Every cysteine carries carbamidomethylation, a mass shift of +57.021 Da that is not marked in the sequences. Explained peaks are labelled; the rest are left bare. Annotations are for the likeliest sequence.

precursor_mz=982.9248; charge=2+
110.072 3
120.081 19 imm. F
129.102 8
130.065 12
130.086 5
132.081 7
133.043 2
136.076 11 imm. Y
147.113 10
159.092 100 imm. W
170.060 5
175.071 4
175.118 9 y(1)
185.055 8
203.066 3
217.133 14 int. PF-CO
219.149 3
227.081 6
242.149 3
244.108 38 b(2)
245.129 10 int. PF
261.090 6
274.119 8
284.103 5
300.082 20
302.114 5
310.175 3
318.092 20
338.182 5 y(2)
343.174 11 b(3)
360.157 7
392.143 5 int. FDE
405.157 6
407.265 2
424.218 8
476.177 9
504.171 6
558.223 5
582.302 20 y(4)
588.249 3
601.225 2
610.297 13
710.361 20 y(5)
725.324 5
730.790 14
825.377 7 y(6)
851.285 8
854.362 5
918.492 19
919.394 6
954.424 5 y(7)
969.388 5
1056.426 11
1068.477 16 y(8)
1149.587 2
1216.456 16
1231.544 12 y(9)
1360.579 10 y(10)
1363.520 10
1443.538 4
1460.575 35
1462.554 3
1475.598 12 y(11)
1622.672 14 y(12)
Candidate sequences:
#1 WGVFDEYNEDQPFYR - near certain, 99%
Formula: C92H117N21O28
Monoisotopic mass: 1963.8377 Da
Intensity explained: 49%
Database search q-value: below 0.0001
Protein: Calcium-activated chloride channel regulator 4 (CLCA4, Q14CN2)
Probably co-isolated: DSDWPFCSDEDWNYK, charge 2, m/z 982.37; its peaks: y(1) 147.11, b(2) 203.07, y(2) 310.18, b(3) 318.09, y(3) 424.22, b(4) 504.17, b(5) 601.23, y(4) 610.30, y(5) 725.32, y(6) 854.36, y(7) 969.39, y(8) 1056.43, y(9) 1216.46, y(10) 1363.52, y(11) 1460.58

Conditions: The sample analysed here came from Homo sapiens. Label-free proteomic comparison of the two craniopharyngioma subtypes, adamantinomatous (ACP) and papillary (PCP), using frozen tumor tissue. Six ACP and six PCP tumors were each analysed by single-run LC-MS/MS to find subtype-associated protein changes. Sample details: material: tumor tissue; clinical group: papillary craniopharyngioma. Digestion: trypsin. Measured on Q Exactive Plus (HCD).